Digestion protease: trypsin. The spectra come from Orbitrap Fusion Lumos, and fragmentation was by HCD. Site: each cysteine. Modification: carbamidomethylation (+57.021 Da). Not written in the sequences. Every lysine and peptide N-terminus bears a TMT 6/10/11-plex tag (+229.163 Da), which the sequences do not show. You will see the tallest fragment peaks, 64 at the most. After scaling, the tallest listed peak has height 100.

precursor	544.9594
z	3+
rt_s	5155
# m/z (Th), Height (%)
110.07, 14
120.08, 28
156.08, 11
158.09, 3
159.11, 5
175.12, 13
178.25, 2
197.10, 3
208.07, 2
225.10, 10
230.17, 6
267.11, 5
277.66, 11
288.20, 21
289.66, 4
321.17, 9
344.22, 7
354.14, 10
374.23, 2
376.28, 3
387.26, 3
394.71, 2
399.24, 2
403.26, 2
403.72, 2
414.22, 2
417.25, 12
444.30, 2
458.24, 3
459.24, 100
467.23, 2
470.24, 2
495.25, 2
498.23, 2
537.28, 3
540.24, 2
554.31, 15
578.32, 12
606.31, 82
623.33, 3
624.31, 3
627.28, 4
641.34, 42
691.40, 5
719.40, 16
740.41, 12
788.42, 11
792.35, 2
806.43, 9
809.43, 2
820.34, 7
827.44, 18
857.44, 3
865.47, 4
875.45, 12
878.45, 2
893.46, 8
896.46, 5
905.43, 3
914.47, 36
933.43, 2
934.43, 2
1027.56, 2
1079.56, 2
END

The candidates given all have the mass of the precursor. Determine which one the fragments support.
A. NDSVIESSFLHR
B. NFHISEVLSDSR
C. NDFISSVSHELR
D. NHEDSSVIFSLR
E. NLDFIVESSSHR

Best fit: C
Matched b and y ions per candidate: 4 for A, 2 for B, 19 for C, 3 for D and 4 for E.

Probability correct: 99%
Identified fragments: {"110.07": "immonium H", "120.08": "immonium F", "158.09": "y1-NH3", "175.12": "y1", "197.10": "internal SH-CO", "225.10": "internal SH", "230.17": "whole tag", "267.11": "internal HE", "277.66": "y4 2+", "288.20": "y2", "321.17": "y5 2+", "344.22": "b1", "354.14": "internal SHE", "399.24": "y3-H2O", "414.22": "y7 2+", "417.25": "y3", "459.24": "b2", "467.23": "internal SHEL", "537.28": "y4-NH3", "554.31": "y4", "578.32": "a3", "606.31": "b3", "623.33": "y5-H2O", "624.31": "y5-NH3", "641.34": "y5", "691.40": "a4", "719.40": "b4", "740.41": "y6", "788.42": "b5-H2O", "806.43": "b5", "809.43": "y7-H2O", "827.44": "y7", "865.47": "a6", "875.45": "b6-H2O", "893.46": "b6", "896.46": "y8-H2O", "914.47": "y8", "1027.56": "y9", "1079.56": "b8"}